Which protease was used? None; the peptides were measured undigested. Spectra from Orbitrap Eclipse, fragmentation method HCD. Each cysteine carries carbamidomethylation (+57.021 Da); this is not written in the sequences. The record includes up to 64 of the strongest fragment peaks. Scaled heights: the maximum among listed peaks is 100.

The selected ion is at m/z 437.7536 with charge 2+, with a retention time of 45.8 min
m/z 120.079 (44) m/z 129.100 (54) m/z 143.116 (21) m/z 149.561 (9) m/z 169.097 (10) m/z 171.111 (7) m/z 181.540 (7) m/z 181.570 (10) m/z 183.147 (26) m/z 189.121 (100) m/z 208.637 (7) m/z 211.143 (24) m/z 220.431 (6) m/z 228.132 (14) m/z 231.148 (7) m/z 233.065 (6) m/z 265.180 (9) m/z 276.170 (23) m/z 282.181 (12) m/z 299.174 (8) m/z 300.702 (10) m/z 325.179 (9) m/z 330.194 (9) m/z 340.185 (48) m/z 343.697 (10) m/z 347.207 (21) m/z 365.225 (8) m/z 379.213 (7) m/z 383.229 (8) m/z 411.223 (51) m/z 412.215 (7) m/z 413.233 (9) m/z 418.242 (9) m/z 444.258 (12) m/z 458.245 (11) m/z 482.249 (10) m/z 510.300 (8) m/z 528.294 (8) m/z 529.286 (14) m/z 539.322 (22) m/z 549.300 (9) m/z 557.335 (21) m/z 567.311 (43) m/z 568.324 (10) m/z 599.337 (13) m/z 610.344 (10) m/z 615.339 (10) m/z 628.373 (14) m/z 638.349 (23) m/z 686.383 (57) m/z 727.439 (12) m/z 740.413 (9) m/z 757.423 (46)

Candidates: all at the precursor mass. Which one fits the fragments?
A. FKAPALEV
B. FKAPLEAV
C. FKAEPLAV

B (FKAPLEAV). The b and y ions that match come to 9 for A, 12 for B and 10 for C.

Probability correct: 99%
Ion assignments: 189.121: y2; 686.383: b6; 411.223: int(APLE); 340.185: int(PLE); 757.423: b7; 120.079: imm. F; 183.147: int(PL-CO); 211.143: int(PL); 276.170: b2; 539.322: b5-H2O; 347.207: b3; 557.335: b5; 599.337: y6; 727.439: y7; 282.181: int(APL); 444.258: b4; 169.097: int(AP); 343.697: b6^2; 413.233: y4-H2O; 528.294: y5; 379.213: b7^2; 171.111: y2-H2O